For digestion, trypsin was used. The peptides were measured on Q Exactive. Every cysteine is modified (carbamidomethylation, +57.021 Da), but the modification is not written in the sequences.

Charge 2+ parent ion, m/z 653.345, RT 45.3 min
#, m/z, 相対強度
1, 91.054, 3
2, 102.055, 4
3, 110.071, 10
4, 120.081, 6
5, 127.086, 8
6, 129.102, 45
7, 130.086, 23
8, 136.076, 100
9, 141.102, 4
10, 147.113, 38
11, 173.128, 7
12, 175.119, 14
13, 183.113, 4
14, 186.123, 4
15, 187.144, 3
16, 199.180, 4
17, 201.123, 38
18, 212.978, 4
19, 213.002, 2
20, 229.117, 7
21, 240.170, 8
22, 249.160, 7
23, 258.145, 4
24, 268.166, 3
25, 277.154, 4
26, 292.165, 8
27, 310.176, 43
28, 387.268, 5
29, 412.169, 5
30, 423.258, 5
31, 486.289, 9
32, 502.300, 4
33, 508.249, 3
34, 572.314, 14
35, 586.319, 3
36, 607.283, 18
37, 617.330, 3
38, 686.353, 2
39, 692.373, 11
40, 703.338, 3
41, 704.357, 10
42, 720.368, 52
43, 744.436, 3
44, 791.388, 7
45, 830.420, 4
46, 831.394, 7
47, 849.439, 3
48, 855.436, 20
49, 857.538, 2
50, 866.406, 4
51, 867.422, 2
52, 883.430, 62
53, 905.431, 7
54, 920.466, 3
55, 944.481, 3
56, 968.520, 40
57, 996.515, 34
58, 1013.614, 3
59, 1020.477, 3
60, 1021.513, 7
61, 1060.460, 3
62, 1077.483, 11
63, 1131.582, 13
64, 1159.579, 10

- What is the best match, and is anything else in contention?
  RESYAIYIYK 99%

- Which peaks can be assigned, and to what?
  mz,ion
147.11,y1
310.18,y2
423.26,y3
586.32,y4
607.28,b5
720.37,b6
883.43,b7
996.52,b8
1159.58,b9
129.10,y1-H2O
130.09,y1-NH3
292.17,y2-H2O
703.34,b6-NH3
866.41,b7-NH3
692.37,a6
855.44,a7
968.52,a8
1131.58,a9
249.16,int IY-CO
277.15,int IY
102.06,imm E
136.08,imm Y

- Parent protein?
  Histone H2B (DPMN_194676, A0A9D3XW91), residues 33 to 42 (not unique: other genes encoding it, 2).

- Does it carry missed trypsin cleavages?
  1, located after R1.

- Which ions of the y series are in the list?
  y1, y2, y3 and y4.